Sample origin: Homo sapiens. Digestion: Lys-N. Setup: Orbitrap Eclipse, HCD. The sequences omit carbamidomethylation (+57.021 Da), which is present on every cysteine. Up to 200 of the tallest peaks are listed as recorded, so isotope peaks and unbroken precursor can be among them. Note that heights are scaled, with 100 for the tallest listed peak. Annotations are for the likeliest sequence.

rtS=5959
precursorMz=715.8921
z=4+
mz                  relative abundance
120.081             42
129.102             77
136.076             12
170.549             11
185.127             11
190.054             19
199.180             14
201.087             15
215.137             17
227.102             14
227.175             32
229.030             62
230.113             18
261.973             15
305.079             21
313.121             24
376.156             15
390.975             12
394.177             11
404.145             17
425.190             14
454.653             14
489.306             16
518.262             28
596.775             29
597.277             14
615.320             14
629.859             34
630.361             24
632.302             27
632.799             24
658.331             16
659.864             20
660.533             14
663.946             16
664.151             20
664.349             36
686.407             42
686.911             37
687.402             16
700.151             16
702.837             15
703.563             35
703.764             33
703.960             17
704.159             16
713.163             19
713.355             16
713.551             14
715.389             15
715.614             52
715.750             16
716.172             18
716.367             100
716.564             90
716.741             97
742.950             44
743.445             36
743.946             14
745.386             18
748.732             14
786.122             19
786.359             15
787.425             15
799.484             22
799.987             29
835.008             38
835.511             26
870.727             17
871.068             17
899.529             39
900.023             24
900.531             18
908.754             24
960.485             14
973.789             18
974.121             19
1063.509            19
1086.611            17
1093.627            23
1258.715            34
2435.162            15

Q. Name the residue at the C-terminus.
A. Phenylalanine, i.e. F.

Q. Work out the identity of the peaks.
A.
  489.31 y4
  1086.61 y9
  1258.72 y11
  629.86 y11 2+
  686.41 y12 2+
  742.95 y13 2+
  799.48 y14 2+
  835.01 y15 2+
  899.53 y16 2+
  129.10 b2 2+
  425.19 b7 2+
  1063.51 b9
  596.78 b10 2+
  632.30 b11 2+
  745.39 b13 2+
  664.35 b18 3+
  748.73 b20 3+
  120.08 imm. F
  597.28 b10 2+ isotope
  630.36 y11 2+ isotope
  632.80 b11 2+ isotope
  686.91 y12 2+ isotope
  743.45 y13 2+ isotope
  743.95 y13 2+ 2nd isotope
  799.99 y14 2+ isotope
  835.51 y15 2+ isotope
  900.02 y16 2+ isotope
  900.53 y16 2+ 2nd isotope

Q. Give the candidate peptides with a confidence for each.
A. KKTCESDTLEALLLTASERPKPLLF
How sure: 0.99
Lower-ranked matches: none in contention

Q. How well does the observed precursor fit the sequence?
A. The computed m/z is 715.8927; the error is therefore -0.8 ppm.

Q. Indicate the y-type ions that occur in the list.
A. y4, y9, y11, y12, y13, y14, y15 and y16.